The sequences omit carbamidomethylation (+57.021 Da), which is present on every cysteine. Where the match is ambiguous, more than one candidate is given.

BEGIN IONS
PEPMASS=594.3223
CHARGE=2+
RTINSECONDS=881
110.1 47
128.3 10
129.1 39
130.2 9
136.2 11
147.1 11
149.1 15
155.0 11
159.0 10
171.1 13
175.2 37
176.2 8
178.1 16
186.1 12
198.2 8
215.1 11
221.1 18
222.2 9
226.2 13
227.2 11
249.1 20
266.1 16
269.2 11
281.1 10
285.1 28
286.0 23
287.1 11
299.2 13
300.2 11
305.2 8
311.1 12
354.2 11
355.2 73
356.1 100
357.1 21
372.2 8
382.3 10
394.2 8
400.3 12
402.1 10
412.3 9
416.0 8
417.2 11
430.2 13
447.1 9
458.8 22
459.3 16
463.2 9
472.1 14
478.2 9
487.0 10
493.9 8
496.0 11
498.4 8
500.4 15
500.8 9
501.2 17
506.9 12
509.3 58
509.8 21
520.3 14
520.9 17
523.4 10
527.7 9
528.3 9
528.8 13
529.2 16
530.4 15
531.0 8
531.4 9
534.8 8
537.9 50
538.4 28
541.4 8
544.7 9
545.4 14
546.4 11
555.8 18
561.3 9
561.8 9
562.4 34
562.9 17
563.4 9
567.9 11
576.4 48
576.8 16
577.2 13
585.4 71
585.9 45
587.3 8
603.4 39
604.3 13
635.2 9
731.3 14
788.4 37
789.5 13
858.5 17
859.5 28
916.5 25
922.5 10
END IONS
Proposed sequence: LGTGAGKGELER, 99%
Mods: none; Calculated monoisotopic mass: 1186.6306 Da; Bonds covered: 8 of 11; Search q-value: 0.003; Source protein: Serine/arginine-rich splicing factor 7 (Srsf7, Q8BL97); Organism: Mus musculus; Termini: one end was not made by the enzyme
Ion assignments:
175.2,y_1
417.2,y_3
603.4,y_5
788.4,y_7
859.5,y_8
916.5,y_9
509.3,y_10²⁺
537.9,y_11²⁺
171.1,b_2
400.3,b_5
528.3,y_4-H2O
311.1,b_4-H2O
498.4,b_11-H2O²⁺
372.2,a_5
604.3,y_5 13C
789.5,y_7 13C

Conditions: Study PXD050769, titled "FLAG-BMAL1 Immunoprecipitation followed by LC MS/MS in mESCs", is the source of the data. Taxon: Mus musculus. The sample: strain: embryonic stem cells; material: nuclear extract; genotype: FLAG-BMAL1 expressing; treatment: anti-FLAG immunoprecipitation; extract: anti-FLAG pull-down, on-bead tryptic digest. The protease used was trypsin. The fragmentation method was HCD, and the measurements were made on LTQ Orbitrap. MS2 resolution: low (0.5 m/z tolerance).